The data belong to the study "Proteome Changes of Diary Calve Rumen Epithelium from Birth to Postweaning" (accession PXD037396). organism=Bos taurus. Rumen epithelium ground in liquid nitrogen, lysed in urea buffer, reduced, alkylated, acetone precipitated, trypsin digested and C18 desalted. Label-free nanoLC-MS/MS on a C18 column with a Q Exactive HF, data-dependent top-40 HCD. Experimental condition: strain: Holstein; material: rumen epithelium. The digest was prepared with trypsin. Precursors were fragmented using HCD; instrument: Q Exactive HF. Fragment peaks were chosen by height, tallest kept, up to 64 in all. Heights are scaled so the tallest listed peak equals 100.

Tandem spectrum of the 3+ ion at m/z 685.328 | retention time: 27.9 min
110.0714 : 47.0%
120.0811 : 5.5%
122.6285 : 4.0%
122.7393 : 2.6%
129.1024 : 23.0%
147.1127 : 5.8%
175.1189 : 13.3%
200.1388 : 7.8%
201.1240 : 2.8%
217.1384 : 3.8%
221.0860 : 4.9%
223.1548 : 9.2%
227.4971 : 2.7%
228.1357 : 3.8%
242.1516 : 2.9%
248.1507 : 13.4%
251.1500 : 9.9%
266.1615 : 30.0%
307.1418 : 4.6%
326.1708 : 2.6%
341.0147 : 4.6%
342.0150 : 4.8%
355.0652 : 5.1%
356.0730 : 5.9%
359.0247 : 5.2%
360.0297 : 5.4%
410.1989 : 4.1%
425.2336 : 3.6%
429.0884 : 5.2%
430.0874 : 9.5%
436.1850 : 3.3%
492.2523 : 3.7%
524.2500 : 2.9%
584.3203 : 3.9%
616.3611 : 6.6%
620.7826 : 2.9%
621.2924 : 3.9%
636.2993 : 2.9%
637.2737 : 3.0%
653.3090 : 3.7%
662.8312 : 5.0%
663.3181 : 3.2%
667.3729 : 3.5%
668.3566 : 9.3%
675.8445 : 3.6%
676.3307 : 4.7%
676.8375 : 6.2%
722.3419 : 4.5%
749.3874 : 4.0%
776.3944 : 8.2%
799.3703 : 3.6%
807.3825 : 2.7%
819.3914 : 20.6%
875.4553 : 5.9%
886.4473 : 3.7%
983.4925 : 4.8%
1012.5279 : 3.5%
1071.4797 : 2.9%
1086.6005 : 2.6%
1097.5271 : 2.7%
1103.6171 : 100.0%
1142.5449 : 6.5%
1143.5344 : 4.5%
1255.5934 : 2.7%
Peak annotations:
y1 +K 147.1127
y2 +C(cam) 307.1418
y5 +ESL 636.2993
y6 +L 749.3874
y7 +H 886.4473
y8 +P 983.4925
y8^2 492.2523
y9 +N 1097.5271
y11 +AS 1255.5934
b2 +HL 251.1500
b7 799.3703
b10 +ASN 1071.4797
b12^2 +PH 653.3090
y1-H2O 129.1024
a2 223.1548
imm H 110.0714
imm F 120.0811
Top candidate: HLQDGTFASNPHLESLC(cam)K (99%)
Theoretical neutral mass: 2052.9687 Da
Matched intensity: 27%
Bonds covered: 9 of 17
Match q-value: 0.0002
Protein match: Nuclear pore complex protein Nup85 (NUP85, Q3ZC98)
Protein positions: 268-285
Protein's organism: Bos taurus
Order not fixed by the main ion series: H1-L2, Q3-F7, A8-S9, E14-L16